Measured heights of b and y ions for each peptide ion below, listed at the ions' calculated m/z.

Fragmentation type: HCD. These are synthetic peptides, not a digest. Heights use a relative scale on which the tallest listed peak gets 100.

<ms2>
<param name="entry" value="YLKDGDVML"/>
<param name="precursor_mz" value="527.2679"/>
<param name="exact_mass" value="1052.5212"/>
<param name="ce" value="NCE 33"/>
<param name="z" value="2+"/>
<mz_values>132.102 263.142 277.155 346.666 520.277 692.325 777.381 791.393 890.465 922.434</mz_values>
<intensity_values>100 37 10 7 13 41 25 66 5 12</intensity_values>
<ann>"y1" "y2" "b2" "b6++" "b4" "b6" "y7" "b7" "y8" "b8"</ann>
</ms2>

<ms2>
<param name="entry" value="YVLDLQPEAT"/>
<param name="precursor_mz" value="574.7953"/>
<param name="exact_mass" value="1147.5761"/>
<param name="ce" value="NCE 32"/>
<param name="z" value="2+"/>
<mz_values>120.066 191.103 263.139 417.198 491.250 604.334 732.393</mz_values>
<intensity_values>65 28 84 100 66 25 46</intensity_values>
<ann>"y1" "y2" "b2" "y4" "b4" "b5" "b6"</ann>
</ms2>

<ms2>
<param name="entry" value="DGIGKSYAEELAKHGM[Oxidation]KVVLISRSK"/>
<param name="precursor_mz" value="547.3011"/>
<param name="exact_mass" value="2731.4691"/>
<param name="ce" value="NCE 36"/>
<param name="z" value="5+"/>
<mz_values>147.113 173.056 234.145 286.140 295.685 343.161 352.227 390.246 401.761 451.295 457.603 471.256 477.278 500.301 515.343 523.980 558.288 561.675 590.362 604.689 617.371 647.703 671.382 677.351 681.849 685.900 703.446 721.352 725.737 749.948 754.747 785.466 792.389 802.515 842.009 901.583 906.530 1006.570</mz_values>
<intensity_values>75 36 6 18 11 5 15 7 12 6 14 8 100 9 4 19 17 22 99 19 15 16 18 11 4 37 84 17 4 7 15 16 11 71 9 12 6 4</intensity_values>
<ann>"y1" "b2" "y2" "b3" "y5++" "b4" "y6++" "y3" "y7++" "y8++" "y12+++" "b5" "y4" "y13+++" "y9++" "y14+++" "b6" "y15+++" "y5" "y16+++" "y11++" "y17+++" "y18+++" "b19+++" "b13++" "y12++" "y6" "b7" "y19+++" "y13++" "y20+++" "y14++" "b8" "y7" "y15++" "y8" "y16++" "y18++"</ann>
</ms2>

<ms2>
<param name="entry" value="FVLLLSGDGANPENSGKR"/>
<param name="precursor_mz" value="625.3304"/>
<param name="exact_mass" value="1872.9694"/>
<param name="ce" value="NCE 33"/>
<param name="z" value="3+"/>
<mz_values>175.119 247.144 360.228 394.206 451.228 473.312 515.257 561.310 601.281 644.797 701.339 757.882 787.406 814.424 850.436 901.449 1029.507 1288.588</mz_values>
<intensity_values>72 61 24 14 10 9 15 9 23 30 35 22 100 27 13 26 12 20</intensity_values>
<ann>"y1" "b2" "b3" "y7++" "y8++" "b4" "y10++" "y5" "y12++" "y13++" "y14++" "y15++" "y7" "y16++" "b17++" "y8" "y10" "y13"</ann>
</ms2>

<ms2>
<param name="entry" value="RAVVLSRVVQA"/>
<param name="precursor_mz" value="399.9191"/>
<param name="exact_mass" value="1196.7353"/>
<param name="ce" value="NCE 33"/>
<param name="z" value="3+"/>
<mz_values>218.114 228.146 313.703 327.214 391.753 426.282 441.288 490.822 539.366 554.851 626.398 659.383 772.468 881.568</mz_values>
<intensity_values>3 9 1 61 100 79 55 72 8 27 3 12 5 1</intensity_values>
<ann>"y2" "b2" "b6++" "b3" "b7++" "b4" "b8++" "b9++" "b5" "b10++" "b6" "y6" "y7" "b8"</ann>
</ms2>

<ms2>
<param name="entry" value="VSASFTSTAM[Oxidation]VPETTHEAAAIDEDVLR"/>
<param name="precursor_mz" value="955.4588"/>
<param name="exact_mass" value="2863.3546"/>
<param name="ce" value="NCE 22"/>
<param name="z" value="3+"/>
<mz_values>175.119 187.108 258.145 345.177 387.271 492.245 593.293 631.341 669.836 680.325 720.360 746.368 770.884 781.373 832.385 835.405 852.410 859.452 883.931 930.489 932.425 933.466 967.944 999.445 1001.526 1006.983 1042.502 1072.563 1093.026 1098.514 1136.542 1187.066 1260.600 1304.116 1339.634 1766.856</mz_values>
<intensity_values>3 7 3 15 4 12 9 5 3 4 3 11 4 4 2 4 5 5 100 7 4 29 2 6 5 33 43 5 39 16 62 79 22 15 7 3</intensity_values>
<ann>"y1" "b2" "b3" "b4" "y3" "b5" "b6" "y5" "y12++" "b7" "y13++" "y6" "y14++" "b8" "b16++" "y15++" "b9" "y7" "y16++" "y8" "b18++" "y17++" "b19++" "b10" "y9" "y18++" "y19++" "y10" "y20++" "b11" "y21++" "y22++" "y23++" "y24++" "y25++" "y16"</ann>
</ms2>

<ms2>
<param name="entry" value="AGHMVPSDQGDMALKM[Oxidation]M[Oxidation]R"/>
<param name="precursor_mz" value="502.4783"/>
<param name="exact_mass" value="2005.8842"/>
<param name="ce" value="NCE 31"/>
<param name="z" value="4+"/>
<mz_values>129.066 175.119 266.125 297.147 322.154 355.688 391.207 397.165 398.176 456.727 469.190 496.234 504.560 514.240 542.751 593.286 597.285 606.780 664.294 680.318 707.810 710.369 781.406 795.345 912.446</mz_values>
<intensity_values>3 14 36 19 3 6 19 51 14 12 7 100 3 6 42 2 18 17 13 7 10 10 6 6 2</intensity_values>
<ann>"b2" "y1" "b3" "b6++" "y2" "y5++" "y6++" "b4" "b8++" "y7++" "y3" "b5" "y13+++" "y8++" "y9++" "b6" "y4" "y10++" "y11++" "b7" "y12++" "y5" "y6" "b8" "y7"</ann>
</ms2>